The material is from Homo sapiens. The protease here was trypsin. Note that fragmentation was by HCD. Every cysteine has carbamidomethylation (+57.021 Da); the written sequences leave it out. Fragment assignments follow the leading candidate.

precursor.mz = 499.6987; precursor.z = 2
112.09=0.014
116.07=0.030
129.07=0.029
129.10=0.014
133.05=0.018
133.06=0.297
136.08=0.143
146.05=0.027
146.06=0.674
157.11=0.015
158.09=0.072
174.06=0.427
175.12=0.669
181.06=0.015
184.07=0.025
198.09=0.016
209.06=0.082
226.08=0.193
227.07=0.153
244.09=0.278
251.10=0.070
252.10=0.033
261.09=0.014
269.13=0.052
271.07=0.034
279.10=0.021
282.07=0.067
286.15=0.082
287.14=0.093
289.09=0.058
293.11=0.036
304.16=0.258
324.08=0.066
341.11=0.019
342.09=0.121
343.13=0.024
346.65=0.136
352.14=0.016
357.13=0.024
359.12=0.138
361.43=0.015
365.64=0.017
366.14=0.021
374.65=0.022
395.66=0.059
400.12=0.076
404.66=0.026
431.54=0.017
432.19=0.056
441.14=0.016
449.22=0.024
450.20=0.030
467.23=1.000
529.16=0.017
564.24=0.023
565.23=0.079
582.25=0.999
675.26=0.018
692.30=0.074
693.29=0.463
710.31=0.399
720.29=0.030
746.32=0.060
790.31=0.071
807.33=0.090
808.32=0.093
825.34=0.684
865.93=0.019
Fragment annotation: 175.12: y1 | 304.16: y2 | 467.23: y3 | 582.25: y4 | 710.31: y5 | 825.34: y6 | 174.06: b1 | 289.09: b2 | 157.11: y1-H2O | 158.09: y1-NH3 | 286.15: y2-H2O | 287.14: y2-NH3 | 449.22: y3-H2O | 450.20: y3-NH3 | 564.24: y4-H2O | 565.23: y4-NH3 | 692.30: y5-H2O | 693.29: y5-NH3 | 346.65: y5-H2O++ | 807.33: y6-H2O | 808.32: y6-NH3 | 404.66: y6-NH3++ | 271.07: b2-H2O | 400.12: b3-NH3 | 146.06: a1 | 261.09: a2 | 244.09: internal DQ | 251.10: internal DY-CO | 279.10: internal DY | 293.11: internal YE | 359.12: internal DQD | 112.09: immonium R-NH3 | 136.08: immonium Y
Proposed peptide: (+42.01)-MDQDYER
Probability: 99%
Next best: none
Modifications: acetylation on the N-terminus; Molecular formula: C40H59N11O17S; Calculated mass: 997.3811 Da; Precursor error: +1.7 ppm; Share of listed intensity explained: 81%; Species: Homo sapiens; Measured neutral mass: 997.383 Da; Residues whose order the peaks leave open: none